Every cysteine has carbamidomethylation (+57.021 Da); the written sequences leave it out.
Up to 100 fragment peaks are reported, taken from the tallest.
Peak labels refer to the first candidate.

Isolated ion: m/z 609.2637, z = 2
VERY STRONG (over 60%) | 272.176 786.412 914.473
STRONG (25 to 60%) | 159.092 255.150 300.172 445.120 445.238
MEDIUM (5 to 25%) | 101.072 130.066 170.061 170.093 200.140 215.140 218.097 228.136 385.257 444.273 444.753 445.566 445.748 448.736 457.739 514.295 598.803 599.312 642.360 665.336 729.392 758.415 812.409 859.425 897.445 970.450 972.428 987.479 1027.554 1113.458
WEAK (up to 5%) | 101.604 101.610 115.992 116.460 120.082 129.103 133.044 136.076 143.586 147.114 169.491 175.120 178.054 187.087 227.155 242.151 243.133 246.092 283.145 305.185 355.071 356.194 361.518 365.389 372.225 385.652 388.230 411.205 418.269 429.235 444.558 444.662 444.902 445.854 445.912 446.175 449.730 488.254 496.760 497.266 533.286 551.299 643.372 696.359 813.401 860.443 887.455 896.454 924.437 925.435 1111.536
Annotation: y1 +R (175.120); y3 +NV (388.230); y4 +Y (551.299); y5 +N (665.336); y6 +F (812.409); y7 +C (972.428); b2 +NM (246.092); y4-H2O (533.286); a2 (218.097); immonium F (120.082); immonium C(cam) (133.044); immonium Y (136.076)
Plausible peptides:
  NMCFNYNVR [0.85]
  another sequence or form [0.15]
Formula: C51H76N16O15S2; Share of listed intensity explained: 9%; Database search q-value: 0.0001; Source protein: Mucin-5B (MUC5B, Q9HC84); Location: 1867-1875; Organism: Homo sapiens; Neutral mass: 1216.513 Da

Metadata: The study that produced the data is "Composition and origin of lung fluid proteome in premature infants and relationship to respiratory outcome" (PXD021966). Sample source (organism): Homo sapiens. Recorded for this sample: material: tracheal aspirate; clinical group: intubated premature infant with lung injury. Proteolytic enzyme: trypsin. Acquisition details: instrument Q Exactive, fragmentation HCD.